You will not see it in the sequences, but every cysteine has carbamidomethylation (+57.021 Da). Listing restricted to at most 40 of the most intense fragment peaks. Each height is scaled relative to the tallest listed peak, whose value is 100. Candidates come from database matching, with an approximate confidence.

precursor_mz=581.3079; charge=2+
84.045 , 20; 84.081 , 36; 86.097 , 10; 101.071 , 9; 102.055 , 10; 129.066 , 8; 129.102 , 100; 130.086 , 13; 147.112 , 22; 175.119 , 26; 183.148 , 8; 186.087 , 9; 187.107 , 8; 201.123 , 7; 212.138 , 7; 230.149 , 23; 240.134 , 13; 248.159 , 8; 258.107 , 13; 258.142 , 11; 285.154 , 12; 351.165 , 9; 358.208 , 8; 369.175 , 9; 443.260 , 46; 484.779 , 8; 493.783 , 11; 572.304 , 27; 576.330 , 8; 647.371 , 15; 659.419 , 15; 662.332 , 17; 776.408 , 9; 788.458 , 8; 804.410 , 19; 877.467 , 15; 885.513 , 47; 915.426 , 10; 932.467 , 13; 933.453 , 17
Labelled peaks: 84.045 imm(E-H2O); 84.081 imm(K-NH3); 101.071 a1+; 102.055 imm(E); 129.102 y1-H2O+; 130.086 y1-NH3+; 147.112 y1+; 186.087 b2+; 230.149 y2-H2O+; 240.134 int GVT-H2O; 248.159 y2+; 258.142 int GVT; 285.154 b3+; 369.175 b4-NH3+; 572.304 precursor-H2O++; 576.330 y5+; 647.371 y6+; 776.408 y7+; 877.467 y8+
Sequences that fit:
1. QGVTEAAEKTK 95%
Modifications: none | Calculated monoisotopic mass: 1160.6037 Da | Mass error: -2.1 ppm | Bonds covered: 7 of 10 | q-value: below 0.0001

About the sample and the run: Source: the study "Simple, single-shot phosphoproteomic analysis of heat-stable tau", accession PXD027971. Species in the dataset: Macaca mulatta and Rattus norvegicus. Recorded for this sample: material: dorsolateral prefrontal cortex; time: 28.6 years of age; age group: aged; extract: heat-stable fraction, total lysate (unenriched). Digestion protease: trypsin. These spectra were measured on Q Exactive.